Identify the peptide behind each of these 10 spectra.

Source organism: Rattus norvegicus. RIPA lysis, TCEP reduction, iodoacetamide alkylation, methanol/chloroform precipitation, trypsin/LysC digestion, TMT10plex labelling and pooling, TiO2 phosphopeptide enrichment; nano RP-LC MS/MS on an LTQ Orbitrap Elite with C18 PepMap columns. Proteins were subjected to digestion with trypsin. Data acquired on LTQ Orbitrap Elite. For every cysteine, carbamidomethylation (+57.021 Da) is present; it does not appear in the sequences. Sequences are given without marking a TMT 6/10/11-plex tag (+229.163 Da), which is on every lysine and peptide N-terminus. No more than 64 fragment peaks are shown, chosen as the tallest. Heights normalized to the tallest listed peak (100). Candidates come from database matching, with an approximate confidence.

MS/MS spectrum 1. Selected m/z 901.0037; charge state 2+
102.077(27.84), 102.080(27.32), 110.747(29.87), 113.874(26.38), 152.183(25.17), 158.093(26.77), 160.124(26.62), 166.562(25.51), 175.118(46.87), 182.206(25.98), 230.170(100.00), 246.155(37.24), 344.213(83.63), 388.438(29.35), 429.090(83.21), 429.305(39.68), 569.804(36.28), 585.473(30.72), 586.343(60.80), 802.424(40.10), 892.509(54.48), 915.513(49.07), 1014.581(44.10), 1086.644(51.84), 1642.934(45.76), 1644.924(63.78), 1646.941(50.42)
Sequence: NIEESIVANVVSAAR
Certainty: 99%
Elemental formula: C74[13C]4H134N21[15N]O26
Theoretical neutral mass: 1799.9944 Da
Bond coverage: 8 of 14
Source protein: Synaptopodin-2 (Synpo2, D4A702)
Marked peaks: {"158.093": "y1-17", "175.118": "y1", "230.170": "whole tag", "246.155": "y2", "344.213": "b1", "429.305": "a2", "586.343": "b3", "802.424": "b5", "892.509": "precursor-17^2+", "915.513": "b6", "1014.581": "b7", "1086.644": "y11"}

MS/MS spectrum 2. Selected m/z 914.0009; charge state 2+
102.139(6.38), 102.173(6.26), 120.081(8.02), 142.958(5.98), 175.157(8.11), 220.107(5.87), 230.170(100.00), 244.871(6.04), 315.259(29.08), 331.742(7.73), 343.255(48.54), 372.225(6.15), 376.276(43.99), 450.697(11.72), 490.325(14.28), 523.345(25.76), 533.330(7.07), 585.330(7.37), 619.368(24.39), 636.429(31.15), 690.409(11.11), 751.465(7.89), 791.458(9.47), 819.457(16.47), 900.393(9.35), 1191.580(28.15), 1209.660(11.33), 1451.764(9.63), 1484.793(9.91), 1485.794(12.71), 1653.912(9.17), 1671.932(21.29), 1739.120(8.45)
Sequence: LFEAEEQDLFK
Certainty: 99%
Elemental formula: C79[13C]8H133N15[15N]2O25
Theoretical neutral mass: 1825.9868 Da
Bond coverage: 9 of 10
Marked peaks: {"120.081": "F immonium", "230.170": "whole tag", "315.259": "a1", "343.255": "b1", "376.276": "y1", "490.325": "b2", "523.345": "y2", "619.368": "b3", "636.429": "y3", "690.409": "b4", "751.465": "y4", "791.458": "a5", "819.457": "b5", "1191.580": "b8"}

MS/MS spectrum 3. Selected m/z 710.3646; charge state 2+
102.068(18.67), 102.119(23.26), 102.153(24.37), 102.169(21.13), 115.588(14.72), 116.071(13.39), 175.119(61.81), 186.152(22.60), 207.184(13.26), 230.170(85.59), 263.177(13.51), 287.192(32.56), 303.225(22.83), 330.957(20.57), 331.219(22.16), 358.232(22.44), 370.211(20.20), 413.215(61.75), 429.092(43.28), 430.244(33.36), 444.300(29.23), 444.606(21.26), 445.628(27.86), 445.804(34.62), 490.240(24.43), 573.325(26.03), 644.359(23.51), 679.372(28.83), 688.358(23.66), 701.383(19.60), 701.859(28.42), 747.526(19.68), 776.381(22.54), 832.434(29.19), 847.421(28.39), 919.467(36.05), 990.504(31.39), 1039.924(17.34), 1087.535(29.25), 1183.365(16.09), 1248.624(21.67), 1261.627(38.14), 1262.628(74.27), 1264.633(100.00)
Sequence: GASQAGMSAPGTR
Certainty: 99%
Elemental formula: C54[13C]4H99N18[15N]O20S
Theoretical neutral mass: 1418.7139 Da
Bond coverage: 10 of 12
Marked peaks: {"175.119": "y1", "230.170": "whole tag", "287.192": "b1", "358.232": "b2", "413.215": "y4-17", "430.244": "y4", "573.325": "b4", "644.359": "b5", "701.383": "b6", "701.859": "precursor-17^2+", "776.381": "y8", "832.434": "b7", "847.421": "y9", "919.467": "b8", "990.504": "b9", "1087.535": "b10"}

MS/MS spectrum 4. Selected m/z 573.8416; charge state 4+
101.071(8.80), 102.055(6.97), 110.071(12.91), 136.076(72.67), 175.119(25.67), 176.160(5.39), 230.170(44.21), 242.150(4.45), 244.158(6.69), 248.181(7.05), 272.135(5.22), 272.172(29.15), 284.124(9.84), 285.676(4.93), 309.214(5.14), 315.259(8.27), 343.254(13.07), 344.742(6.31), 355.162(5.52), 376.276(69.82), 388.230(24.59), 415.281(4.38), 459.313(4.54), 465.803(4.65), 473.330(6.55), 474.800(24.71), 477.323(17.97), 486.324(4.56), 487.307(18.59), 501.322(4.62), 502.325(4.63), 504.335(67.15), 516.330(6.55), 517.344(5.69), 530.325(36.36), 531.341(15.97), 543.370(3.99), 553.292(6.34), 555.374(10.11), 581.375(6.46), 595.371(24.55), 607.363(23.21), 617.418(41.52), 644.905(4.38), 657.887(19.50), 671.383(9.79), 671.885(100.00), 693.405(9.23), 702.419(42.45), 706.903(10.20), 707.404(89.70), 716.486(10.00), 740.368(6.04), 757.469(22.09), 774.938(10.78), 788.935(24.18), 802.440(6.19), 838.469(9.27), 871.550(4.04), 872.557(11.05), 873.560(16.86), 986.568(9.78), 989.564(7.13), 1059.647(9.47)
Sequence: LKETEPGEAYVIQK
Certainty: 99%
Elemental formula: C96[13C]12H177N20[15N]3O30
Theoretical neutral mass: 2291.3345 Da
Bond coverage: 11 of 13
Source protein: Microtubule-associated protein 1B (Map1b, P15205)
Marked peaks: {"101.071": "Q immonium", "102.055": "E immonium", "136.076": "Y immonium", "230.170": "whole tag", "242.150": "int. IQ", "244.158": "y2-17^2+", "284.124": "int. EPG", "309.214": "y3^2+", "315.259": "a1", "343.254": "b1", "355.162": "int. PGEA", "376.276": "y1", "415.281": "b3^2+", "465.803": "b4^2+", "486.324": "y2-18", "487.307": "y2-17", "504.335": "y2", "530.325": "b5^2+", "607.363": "b7^2+", "617.418": "y3", "671.885": "b8^2+", "707.404": "b9^2+", "716.486": "y4", "788.935": "b10^2+", "838.469": "b11^2+", "1059.647": "b5"}

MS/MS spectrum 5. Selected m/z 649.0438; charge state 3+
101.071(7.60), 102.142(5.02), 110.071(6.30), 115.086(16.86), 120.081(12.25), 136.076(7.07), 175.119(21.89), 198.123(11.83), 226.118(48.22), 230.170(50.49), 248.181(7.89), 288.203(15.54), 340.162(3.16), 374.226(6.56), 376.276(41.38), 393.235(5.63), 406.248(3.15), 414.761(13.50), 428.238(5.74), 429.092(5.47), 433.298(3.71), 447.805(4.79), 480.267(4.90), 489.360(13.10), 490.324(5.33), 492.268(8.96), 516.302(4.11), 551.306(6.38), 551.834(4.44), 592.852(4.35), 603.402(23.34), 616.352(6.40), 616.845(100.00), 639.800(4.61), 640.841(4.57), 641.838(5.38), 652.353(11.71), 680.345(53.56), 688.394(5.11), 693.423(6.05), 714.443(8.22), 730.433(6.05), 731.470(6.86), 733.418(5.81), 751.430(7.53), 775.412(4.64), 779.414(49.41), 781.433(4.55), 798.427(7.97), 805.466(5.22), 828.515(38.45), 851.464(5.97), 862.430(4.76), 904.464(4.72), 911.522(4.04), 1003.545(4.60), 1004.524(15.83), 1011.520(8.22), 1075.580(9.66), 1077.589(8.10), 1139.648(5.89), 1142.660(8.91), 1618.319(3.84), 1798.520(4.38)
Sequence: YSAEVPQLPQNLK
Certainty: 99%
Elemental formula: C83[13C]8H147N19[15N]2O25
Theoretical neutral mass: 1944.1086 Da
Bond coverage: 10 of 12
Marked peaks: {"101.071": "Q immonium", "136.076": "Y immonium", "230.170": "whole tag", "340.162": "int. PQN", "376.276": "y1", "393.235": "b1", "406.248": "y5-17^2+", "414.761": "y5^2+", "480.267": "b2", "489.360": "y2", "551.306": "b3", "603.402": "y3", "652.353": "a4", "680.345": "b4", "779.414": "b5", "828.515": "y5", "1004.524": "b7"}

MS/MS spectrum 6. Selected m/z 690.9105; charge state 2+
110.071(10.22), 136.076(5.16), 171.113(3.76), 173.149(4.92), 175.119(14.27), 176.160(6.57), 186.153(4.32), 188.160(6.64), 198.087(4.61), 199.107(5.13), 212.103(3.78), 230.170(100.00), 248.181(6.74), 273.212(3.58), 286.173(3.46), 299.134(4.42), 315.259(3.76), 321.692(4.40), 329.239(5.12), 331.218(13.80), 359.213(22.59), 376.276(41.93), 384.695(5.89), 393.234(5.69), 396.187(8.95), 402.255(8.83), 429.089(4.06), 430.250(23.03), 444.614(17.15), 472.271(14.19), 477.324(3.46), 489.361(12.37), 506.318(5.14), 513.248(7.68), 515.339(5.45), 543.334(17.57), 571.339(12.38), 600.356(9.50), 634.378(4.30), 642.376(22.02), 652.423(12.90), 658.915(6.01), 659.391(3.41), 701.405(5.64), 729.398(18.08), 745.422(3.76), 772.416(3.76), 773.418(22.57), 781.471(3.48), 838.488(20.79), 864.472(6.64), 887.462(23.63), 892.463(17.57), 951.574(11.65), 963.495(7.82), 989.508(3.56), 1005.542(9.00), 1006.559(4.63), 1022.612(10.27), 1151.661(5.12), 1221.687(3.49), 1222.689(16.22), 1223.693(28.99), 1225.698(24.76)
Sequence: EALGEYLK
Certainty: 99%
Elemental formula: C58[13C]8H107N11[15N]2O18
Theoretical neutral mass: 1379.8066 Da
Bond coverage: 7 of 7
Source protein: Activator of HSP90 ATPase homolog 2 (Ahsa2, A0A8I6ACS3)
Marked peaks: {"136.076": "Y immonium", "230.170": "whole tag", "331.218": "a1", "359.213": "b1", "376.276": "y1", "402.255": "a2", "430.250": "b2", "489.361": "y2", "515.339": "a3", "543.334": "b3", "600.356": "b4", "652.423": "y3", "701.405": "a5", "729.398": "b5", "781.471": "y4", "838.488": "y5", "864.472": "a6", "892.463": "b6", "951.574": "y6", "1005.542": "b7", "1022.612": "y7"}

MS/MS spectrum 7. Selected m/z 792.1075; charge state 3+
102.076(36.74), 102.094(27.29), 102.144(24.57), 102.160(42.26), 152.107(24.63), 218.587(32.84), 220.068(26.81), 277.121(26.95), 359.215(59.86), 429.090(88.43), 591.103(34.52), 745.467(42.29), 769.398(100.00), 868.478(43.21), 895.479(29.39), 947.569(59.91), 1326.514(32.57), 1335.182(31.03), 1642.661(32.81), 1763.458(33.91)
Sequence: EPPTDVTPTFLTTGVLSTLR
Certainty: 90%
Elemental formula: C104[13C]4H177N24[15N]O34
Theoretical neutral mass: 2373.2994 Da
Bond coverage: 5 of 19
Source protein: GMP synthase [glutamine-hydrolyzing] (Gmps, Q4V7C6)
Marked peaks: {"359.215": "b1", "745.467": "y7", "769.398": "b5", "868.478": "b6", "947.569": "y9"}

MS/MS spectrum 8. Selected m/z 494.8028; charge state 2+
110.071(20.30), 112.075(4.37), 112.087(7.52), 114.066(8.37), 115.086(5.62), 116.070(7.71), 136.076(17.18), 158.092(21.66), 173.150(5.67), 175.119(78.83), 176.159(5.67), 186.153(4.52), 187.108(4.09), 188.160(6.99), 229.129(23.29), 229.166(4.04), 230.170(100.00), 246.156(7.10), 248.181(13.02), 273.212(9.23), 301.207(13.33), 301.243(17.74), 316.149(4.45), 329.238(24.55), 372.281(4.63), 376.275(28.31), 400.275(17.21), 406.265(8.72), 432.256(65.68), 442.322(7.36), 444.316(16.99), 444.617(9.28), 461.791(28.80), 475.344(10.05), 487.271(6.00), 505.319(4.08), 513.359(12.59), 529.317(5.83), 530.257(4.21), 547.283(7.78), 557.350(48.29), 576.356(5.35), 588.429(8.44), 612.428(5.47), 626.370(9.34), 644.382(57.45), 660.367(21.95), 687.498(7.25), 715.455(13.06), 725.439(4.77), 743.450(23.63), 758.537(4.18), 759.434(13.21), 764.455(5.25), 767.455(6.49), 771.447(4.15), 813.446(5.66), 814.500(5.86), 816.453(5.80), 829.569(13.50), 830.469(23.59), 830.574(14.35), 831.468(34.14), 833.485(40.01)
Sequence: VLDSVAR
Certainty: 99%
Elemental formula: C40[13C]4H78N11[15N]O13
Theoretical neutral mass: 987.5916 Da
Bond coverage: 6 of 6
Source protein: CDGSH iron-sulfur domain-containing protein 2 (Cisd2, A0ABK0LB68)
Marked peaks: {"112.087": "R-17 immonium", "158.092": "y1-17", "175.119": "y1", "187.108": "int. SV", "229.129": "y2-17", "230.170": "whole tag", "246.156": "y2", "301.243": "a1", "316.149": "int. LDS", "329.238": "b1", "432.256": "y4", "442.322": "b2", "530.257": "y5-17", "547.283": "y5", "557.350": "b3", "626.370": "b4-18", "644.382": "b4", "660.367": "y6", "715.455": "a5", "725.439": "b5-18", "743.450": "b5"}

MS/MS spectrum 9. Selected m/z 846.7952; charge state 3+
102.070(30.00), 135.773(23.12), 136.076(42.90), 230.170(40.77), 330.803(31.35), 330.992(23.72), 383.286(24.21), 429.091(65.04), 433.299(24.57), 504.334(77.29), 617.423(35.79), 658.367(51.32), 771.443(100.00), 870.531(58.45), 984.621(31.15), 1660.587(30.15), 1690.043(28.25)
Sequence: DEIALVLYGTESTDNALAGK
Certainty: 90%
Elemental formula: C106[13C]8H186N24[15N]2O38
Theoretical neutral mass: 2537.3630 Da
Bond coverage: 6 of 19
Source protein: X-ray repair cross complementing 5 (Xrcc5, A0ABK0LB79)
Marked peaks: {"136.076": "Y immonium", "230.170": "whole tag", "433.299": "y2", "504.334": "y3", "617.423": "y4", "658.367": "b4", "771.443": "b5", "870.531": "b6"}

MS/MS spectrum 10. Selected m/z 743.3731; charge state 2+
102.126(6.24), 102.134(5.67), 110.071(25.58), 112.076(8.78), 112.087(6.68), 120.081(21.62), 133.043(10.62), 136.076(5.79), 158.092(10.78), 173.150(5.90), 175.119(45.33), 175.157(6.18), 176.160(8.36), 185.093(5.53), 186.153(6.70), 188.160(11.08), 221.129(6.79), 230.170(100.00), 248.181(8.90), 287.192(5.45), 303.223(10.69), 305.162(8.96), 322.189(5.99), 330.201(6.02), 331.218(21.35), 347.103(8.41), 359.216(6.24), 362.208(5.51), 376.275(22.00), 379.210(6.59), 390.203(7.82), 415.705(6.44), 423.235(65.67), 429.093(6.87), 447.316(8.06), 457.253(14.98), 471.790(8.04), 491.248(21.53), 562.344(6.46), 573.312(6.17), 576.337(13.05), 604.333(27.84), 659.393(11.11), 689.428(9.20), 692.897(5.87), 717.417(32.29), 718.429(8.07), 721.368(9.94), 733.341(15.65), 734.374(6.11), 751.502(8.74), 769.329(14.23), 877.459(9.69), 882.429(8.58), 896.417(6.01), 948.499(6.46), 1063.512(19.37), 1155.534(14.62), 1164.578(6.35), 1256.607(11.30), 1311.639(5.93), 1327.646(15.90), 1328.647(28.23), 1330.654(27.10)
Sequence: TCLICADTFR
Certainty: 99%
Elemental formula: C60[13C]4H105N16[15N]O19S2
Theoretical neutral mass: 1484.7319 Da
Bond coverage: 9 of 9
Marked peaks: {"112.087": "R-17 immonium", "120.081": "F immonium", "133.043": "C(cam) immonium", "158.092": "y1-17", "175.119": "y1", "230.170": "whole tag", "303.223": "a1", "305.162": "y2-17", "322.189": "y2", "331.218": "b1", "347.103": "int. CAD", "423.235": "y3", "491.248": "b2", "576.337": "a3", "604.333": "b3", "717.417": "b4", "734.374": "precursor-18^2+", "769.329": "y6", "877.459": "b5", "948.499": "b6", "1063.512": "b7", "1155.534": "y9", "1311.639": "b9"}